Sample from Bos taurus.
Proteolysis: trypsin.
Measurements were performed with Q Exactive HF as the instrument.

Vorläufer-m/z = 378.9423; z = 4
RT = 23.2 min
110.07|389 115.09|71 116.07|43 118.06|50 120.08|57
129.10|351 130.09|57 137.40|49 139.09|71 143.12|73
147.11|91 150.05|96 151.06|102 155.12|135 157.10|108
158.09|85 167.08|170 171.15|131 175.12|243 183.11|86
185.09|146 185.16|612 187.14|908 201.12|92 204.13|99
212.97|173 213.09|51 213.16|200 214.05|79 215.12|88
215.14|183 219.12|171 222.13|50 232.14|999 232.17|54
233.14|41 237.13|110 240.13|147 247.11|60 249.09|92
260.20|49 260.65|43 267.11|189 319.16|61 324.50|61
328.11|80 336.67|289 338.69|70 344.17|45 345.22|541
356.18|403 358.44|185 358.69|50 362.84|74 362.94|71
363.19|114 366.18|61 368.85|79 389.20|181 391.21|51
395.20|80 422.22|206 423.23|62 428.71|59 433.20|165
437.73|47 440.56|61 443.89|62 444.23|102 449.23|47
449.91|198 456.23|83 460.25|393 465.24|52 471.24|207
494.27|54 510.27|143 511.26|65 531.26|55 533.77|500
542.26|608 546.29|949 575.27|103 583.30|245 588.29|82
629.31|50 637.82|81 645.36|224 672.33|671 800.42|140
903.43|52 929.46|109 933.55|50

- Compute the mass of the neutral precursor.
  With 1.00728 as the proton mass, (m/z − 1.00728) × 4 = 1511.740 Da.

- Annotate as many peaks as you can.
  110.07 imm H, 158.09 y1-NH3, 175.12 y1, 185.09 b2-CH4SO, 215.12 y2-NH3, 232.14 y2, 249.09 b2, 336.67 y6++, 345.22 y3, 356.18 y9+++, 362.94 precursor-CH4SO++++, 363.19 precursor-CH4SO++++ isotope, 366.18 int. VHE, 389.20 y10+++, 395.20 int. HEK, 422.22 y11+++, 456.23 y8-H2O++, 460.25 y4, 465.24 y8++, 471.24 y12+++, 494.27 int. VHEK, 533.77 y9++, 575.27 y5, 583.30 y10++, 672.33 y6, 800.42 y7, 929.46 y8

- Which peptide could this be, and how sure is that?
  TM[Oxidation]VVHEKPDDLGR [almost certain, 99%]

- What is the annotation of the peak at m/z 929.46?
  The ion y8 accounts for m/z 929.46: the last 8 residues (EKPDDLGR), charge 1+.